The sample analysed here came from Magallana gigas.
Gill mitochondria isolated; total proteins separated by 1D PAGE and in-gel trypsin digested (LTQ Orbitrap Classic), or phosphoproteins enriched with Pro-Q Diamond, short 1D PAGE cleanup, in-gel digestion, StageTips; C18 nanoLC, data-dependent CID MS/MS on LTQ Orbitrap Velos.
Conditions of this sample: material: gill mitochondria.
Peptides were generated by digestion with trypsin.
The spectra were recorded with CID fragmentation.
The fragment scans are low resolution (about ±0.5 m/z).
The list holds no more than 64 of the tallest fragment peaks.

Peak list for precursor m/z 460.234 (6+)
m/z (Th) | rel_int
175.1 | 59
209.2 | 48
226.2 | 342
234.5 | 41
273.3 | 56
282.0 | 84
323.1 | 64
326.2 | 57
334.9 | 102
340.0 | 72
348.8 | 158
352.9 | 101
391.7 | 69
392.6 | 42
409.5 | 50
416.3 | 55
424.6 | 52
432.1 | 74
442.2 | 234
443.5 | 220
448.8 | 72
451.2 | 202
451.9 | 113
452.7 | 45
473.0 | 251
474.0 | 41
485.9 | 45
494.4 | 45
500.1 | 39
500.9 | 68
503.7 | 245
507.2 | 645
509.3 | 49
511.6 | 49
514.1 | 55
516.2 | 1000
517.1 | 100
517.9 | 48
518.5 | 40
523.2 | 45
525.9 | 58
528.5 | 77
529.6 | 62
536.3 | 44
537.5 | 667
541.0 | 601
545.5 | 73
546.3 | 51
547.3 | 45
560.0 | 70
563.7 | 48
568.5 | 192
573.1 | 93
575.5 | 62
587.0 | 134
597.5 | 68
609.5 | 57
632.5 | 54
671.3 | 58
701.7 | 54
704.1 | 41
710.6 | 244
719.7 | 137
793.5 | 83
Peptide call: KPNQEVSAHDIMSFVEGNVAHYKR (probable, 95%)
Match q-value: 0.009
Neutral mass: 2755.360 Da
Residues the ladder does not order: K1-P2, N3-V6, S7-S13, G17-K23
Peak assignments: 175.1 y1, 226.2 b2, 348.8 b6++, 451.2 b4-NH3 or b12+++, 473.0 y8++, 537.5 y9++, 587.0 y10++, 710.6 b13-H2O++, 719.7 b13++